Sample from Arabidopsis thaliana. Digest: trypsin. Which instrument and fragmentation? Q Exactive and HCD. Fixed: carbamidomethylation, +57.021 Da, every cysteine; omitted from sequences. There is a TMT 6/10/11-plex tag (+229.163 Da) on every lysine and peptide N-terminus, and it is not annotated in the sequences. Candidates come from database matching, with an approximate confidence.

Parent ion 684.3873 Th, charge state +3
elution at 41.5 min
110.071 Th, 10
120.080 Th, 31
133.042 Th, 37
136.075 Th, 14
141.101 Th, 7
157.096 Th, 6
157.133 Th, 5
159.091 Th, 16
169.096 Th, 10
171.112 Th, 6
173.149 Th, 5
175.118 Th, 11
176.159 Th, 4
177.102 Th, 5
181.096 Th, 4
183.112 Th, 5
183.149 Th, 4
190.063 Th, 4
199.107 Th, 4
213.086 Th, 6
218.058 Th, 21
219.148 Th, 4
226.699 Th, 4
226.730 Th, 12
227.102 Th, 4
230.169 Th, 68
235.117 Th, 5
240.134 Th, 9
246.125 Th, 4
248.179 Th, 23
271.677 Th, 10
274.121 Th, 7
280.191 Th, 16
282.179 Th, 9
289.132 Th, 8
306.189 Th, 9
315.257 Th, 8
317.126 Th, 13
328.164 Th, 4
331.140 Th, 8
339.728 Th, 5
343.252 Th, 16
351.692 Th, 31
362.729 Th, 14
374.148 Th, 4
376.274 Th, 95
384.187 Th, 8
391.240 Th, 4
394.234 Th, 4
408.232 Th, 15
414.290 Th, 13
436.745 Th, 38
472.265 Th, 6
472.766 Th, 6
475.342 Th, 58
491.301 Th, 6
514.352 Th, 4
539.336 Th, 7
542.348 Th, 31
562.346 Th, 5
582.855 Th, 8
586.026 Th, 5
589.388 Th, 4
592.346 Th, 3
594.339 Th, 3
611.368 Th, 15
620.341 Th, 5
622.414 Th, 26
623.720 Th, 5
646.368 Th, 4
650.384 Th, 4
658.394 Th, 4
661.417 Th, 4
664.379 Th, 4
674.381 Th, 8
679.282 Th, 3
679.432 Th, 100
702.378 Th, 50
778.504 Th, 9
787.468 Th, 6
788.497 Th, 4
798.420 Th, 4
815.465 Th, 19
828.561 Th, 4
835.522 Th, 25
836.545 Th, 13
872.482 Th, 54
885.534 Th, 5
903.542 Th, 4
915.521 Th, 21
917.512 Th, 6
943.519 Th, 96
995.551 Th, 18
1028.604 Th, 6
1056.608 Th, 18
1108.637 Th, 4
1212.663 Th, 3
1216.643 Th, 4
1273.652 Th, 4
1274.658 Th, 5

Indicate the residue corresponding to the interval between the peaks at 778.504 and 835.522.
The interval measures 57.018 and matches glycine (G), residue mass 57.021.

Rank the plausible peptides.
IAQCLGAICGVGFVK
Est. probability: 99%
Other candidates: none found

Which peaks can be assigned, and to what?
y1 at 376.274; y2 at 475.342; y3 at 622.414; y4 at 679.432; y5 at 778.504; y6 at 835.522; y7 at 995.551; y8 at 1108.637; b1 at 343.252; b2 at 414.290; b3 at 542.348; b4 at 702.378; b5 at 815.465; b6 at 872.482; b7 at 943.519; b8 at 1056.608; b9 at 1216.643; b10 at 1273.652; y4-18 at 661.417; a1 at 315.257; a3 at 514.352; a4 at 674.381; a5 at 787.468; a7 at 915.521; a8 at 1028.604; GV internal at 157.096; LG internal at 171.112; CG-28 internal at 190.063; CG internal at 218.058; CL-28 internal at 246.125; CL internal at 274.121; CGV internal at 317.126; CLG internal at 331.140; CGVG internal at 374.148; immonium F at 120.080; immonium C(cam) at 133.042; tag ion at 230.169; b10 isotope at 1274.658

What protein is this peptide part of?
Aquaporin PIP2-7 (PIP2-7, P93004), residues 123 to 137 (shared; other genes: 3).

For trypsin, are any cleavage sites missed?
No.

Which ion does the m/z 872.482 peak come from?
For m/z 872.482, the assignment is b6: the first 6 residues (IAQCLG), charge 1+.